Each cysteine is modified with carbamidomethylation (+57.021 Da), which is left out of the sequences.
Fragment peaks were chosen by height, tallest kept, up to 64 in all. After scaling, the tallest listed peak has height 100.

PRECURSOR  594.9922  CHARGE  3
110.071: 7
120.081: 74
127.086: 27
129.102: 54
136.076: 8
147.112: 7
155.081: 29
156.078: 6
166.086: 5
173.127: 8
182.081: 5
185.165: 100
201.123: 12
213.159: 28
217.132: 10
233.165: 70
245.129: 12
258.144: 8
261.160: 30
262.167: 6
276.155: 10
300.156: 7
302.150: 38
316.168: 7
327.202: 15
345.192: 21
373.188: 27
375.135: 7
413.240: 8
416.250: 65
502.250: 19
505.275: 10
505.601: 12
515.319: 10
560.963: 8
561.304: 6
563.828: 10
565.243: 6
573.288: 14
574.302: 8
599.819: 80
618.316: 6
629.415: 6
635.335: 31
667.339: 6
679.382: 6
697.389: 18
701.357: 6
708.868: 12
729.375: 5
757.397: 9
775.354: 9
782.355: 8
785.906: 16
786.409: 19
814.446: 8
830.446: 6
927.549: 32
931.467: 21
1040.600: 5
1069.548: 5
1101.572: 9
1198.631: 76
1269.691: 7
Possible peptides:
  LVGPFAPGITEKAPEEK (confidence 99%)
Elemental formula: C82H131N19O25 | Error: -0.9 ppm | Bond coverage: 11 of 16 | Protein: Perilipin-3 (PLIN3, O60664) | Stretches of unproven order: L1-V2, G8-I9, T10-K12, P14-E15
Ion assignments: 185.165 a2+ | 599.819 y11++ | 1198.631 y11+ | 120.081 Imm-F | 129.102 y1-H2O+ | 302.150 GPF internal | 635.335 y12++ | 155.081 GP internal | 213.159 b2+ | 373.188 GPFA internal | 127.086 GP-CO internal | 931.467 y8+ | 502.250 y4+ | 786.409 y15++ isotope | 785.906 y15++ | 573.288 y5+ | 245.129 PF internal | 708.868 y13++ | 276.155 y2+ | 217.132 PF-CO internal | 1101.572 y10+ | 757.397 y14++ | 258.144 y2-H2O+ | 147.112 y1+

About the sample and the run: Organism: Homo sapiens. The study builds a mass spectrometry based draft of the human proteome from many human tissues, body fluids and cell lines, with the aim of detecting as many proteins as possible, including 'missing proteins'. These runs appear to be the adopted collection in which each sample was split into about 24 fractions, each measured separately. Precursors were fragmented using HCD.